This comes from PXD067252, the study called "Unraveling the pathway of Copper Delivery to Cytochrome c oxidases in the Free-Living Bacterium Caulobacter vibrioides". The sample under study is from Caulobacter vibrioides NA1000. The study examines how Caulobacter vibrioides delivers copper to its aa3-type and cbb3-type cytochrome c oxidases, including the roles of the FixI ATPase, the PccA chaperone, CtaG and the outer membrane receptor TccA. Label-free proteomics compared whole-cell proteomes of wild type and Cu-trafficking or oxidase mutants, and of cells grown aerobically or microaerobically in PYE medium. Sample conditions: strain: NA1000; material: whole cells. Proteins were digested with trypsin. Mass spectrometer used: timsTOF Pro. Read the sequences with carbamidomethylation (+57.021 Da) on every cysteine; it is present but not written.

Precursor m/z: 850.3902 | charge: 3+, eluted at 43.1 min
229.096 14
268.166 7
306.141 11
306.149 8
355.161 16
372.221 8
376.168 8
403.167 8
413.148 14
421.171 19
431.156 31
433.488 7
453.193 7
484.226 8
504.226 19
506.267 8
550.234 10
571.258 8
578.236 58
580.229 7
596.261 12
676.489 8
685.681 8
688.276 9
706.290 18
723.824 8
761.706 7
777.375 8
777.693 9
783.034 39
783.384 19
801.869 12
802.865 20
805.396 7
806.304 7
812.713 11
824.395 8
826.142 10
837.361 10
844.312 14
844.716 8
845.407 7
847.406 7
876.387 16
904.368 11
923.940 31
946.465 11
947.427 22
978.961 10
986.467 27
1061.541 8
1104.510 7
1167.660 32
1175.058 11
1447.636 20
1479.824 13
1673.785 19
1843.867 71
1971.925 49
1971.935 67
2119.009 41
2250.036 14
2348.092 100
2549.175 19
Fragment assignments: 484.226 = y4, 571.258 = y5 +S, 904.368 = y7 +WM[Oxidation], 723.824 = y13++, 801.869 = y15++ +GV, 1673.785 = y16 +A, 1843.867 = y18 +GL, 1971.935 = y19 +Q, 986.467 = y19++, 2119.009 = y20 +F, 2250.036 = y21 +M, 783.034 = y22+++ +P, 431.156 = b4, 578.236 = b5 +F, 706.290 = b6 +Q, 876.387 = b8 +GL, 947.427 = b9 +A, 413.148 = b4-H2O, 688.276 = b6-H2O, 403.167 = a4, 550.234 = a5, 844.716 = precursor-NH3+++, 376.168 = internal PMF, 504.226 = internal PMFQ
Assignment: DSPMFQGLAGVGGVETVWM[Oxidation]SHGDR
Confidence in the match: very likely
Modified residues: oxidation on M19; Molecular formula: C109H165N31O36S2; Mass error: +0.5 ppm; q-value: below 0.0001; From protein: GMP synthase [glutamine-hydrolyzing] (guaA, B8GVI7); Precursor neutral mass: 2548.149 Da; Residues whose order the peaks leave open: D1-S2, G7-L8, G10-V11, G12-V17, W18-M19, H21-R24